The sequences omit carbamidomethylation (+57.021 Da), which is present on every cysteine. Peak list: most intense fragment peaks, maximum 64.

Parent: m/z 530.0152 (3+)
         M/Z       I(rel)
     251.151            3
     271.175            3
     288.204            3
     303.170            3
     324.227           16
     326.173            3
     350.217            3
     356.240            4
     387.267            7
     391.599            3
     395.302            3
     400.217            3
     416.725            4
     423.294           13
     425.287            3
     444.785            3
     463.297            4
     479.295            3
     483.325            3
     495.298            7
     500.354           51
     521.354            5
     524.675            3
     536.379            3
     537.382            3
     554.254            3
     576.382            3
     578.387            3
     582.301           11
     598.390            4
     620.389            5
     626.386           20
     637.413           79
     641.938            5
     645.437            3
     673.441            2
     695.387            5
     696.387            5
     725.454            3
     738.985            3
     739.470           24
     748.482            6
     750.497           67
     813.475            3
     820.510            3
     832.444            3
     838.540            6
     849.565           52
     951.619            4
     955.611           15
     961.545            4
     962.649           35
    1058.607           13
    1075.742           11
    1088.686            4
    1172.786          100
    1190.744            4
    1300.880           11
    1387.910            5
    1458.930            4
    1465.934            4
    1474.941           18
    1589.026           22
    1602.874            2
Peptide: LSSKPLIVLHLVLR, high
Modified residues: none
Chemical formula: C75H134N20O17
Calculated mass: 1587.0236 Da
Precursor mass error: +0.1 ppm
Explained intensity: 77%
Bond coverage: 12 of 13
Protein match: ATP-dependent RNA helicase DDX51 (Ddx51, Q6P9R1)
Species: Mus musculus
Stretches of unproven order: L13-R14
Fragment assignments: 1172.786 is y10, 637.413 is y5, 750.497 is y6, 849.565 is y7, 500.354 is y4, 962.649 is y8, 739.470 is b7, 626.386 is b6, 1474.941 is y13, 324.227 is int PLI, 423.294 is int PLIV, 1075.742 is y9, 1300.880 is y11, 387.267 is y3, 838.540 is b8, 1387.910 is y12, 620.389 is y5-NH3, 598.390 is a6, 951.619 is b9, 1088.686 is b10, 578.387 is y10-NH3++, 425.287 is y7++, 271.175 is y2-NH3, 251.151 is int LH, 400.217 is int SSKP, 350.217 is int VLH, 288.204 is y2, 483.325 is y4-NH3, 536.379 is int PLIVL, 673.441 is int PLIVLH

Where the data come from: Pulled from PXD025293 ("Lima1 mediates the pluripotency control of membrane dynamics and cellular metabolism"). The sample comes from Mus musculus. Experimental condition: treatment: proximity-dependent biotinylation of Lima1 interactors; extract: anti-biotin antibody enrichment of biotinylated peptides. The proteins had been digested by trypsin. Instrument | timsTOF Pro. These are deconvoluted peaks, so an ion of higher charge, the precursor included, can appear at its 1+ m/z.